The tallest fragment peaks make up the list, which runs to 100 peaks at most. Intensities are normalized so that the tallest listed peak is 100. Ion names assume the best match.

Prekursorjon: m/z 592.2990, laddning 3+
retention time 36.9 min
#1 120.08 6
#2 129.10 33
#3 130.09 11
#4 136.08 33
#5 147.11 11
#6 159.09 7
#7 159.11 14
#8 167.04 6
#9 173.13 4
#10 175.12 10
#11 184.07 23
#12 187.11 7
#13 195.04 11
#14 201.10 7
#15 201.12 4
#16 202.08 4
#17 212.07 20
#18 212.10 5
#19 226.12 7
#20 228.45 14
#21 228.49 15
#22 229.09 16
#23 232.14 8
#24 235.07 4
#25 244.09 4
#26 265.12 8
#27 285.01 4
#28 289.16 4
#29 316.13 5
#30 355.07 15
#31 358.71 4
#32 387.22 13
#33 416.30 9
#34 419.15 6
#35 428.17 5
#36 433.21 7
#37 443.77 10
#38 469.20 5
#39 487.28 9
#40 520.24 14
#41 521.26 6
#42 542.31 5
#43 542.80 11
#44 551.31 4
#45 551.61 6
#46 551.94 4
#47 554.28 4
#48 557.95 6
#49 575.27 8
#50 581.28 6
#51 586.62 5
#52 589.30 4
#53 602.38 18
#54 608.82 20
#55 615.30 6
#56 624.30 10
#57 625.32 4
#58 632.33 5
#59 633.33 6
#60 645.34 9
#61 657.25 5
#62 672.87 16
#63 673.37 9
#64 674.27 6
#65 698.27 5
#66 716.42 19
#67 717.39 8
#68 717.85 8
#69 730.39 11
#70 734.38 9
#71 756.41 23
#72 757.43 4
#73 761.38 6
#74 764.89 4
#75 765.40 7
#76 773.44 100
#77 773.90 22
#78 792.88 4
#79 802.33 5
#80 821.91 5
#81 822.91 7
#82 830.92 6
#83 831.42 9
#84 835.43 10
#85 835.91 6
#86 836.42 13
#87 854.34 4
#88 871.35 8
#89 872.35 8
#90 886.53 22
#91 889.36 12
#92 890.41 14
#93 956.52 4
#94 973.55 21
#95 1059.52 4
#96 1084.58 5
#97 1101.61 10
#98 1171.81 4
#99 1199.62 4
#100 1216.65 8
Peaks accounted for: 147.11 y1 +K | 416.30 y3 +RI | 602.38 y4 +W | 716.42 y5 +N | 358.71 y5 2+ | 773.44 y6 +G | 387.22 y6 2+ | 886.53 y7 +L | 443.77 y7 2+ | 973.55 y8 +S | 487.28 y8 2+ | 1101.61 y9 +Q | 551.31 y9 2+ | 1216.65 y10 +D | 608.82 y10 2+ | 672.87 y11 2+ +K | 730.39 y12 2+ +D | 773.90 y13 2+ +S | 830.92 y14 2+ +N | 554.28 y14 3+ | 229.09 b2 +NN | 316.13 b3 +S | 674.27 b6 +DKD | 802.33 b7 +Q | 889.36 b8 +S | 129.10 y1-H2O | 130.09 y1-NH3 | 756.41 y6-NH3 | 956.52 y8-NH3 | 1084.58 y9-NH3 | 542.31 y9-H2O 2+ | 542.80 y9-NH3 2+ | 1199.62 y10-NH3 | 764.89 y13-H2O 2+ | 821.91 y14-H2O 2+ | 212.07 b2-NH3 | 657.25 b6-NH3 | 871.35 b8-H2O | 201.10 a2 | 586.62 precursor-NH3 3+ | 173.13 int SL-CO | 184.07 int NS-H2O | 201.12 int SL | 202.08 int NS | 244.09 int DQ | 159.09 imm W | 831.42 y14 2+ isotope | 872.35 b8-H2O isotope
Putative peptide: NNSDKDQSLGNWRIK - confident
Modified residues: none | Calculated mass: 1773.8758 Da | Mass error: -0.4 ppm | Intensity explained: 59% | Cleavages seen: 13 of 14 | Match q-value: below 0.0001 | Species: Homo sapiens | Order not shown by the fragments: R13-I14

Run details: The sample comes from Homo sapiens. Conditions of this sample: strain: HEK-293T; material: nuclear extract; extract: mNeonGreen-Trap immunoprecipitation. Peptides were produced with trypsin as the protease. Spectra were recorded on Orbitrap Exploris 480 using HCD fragmentation.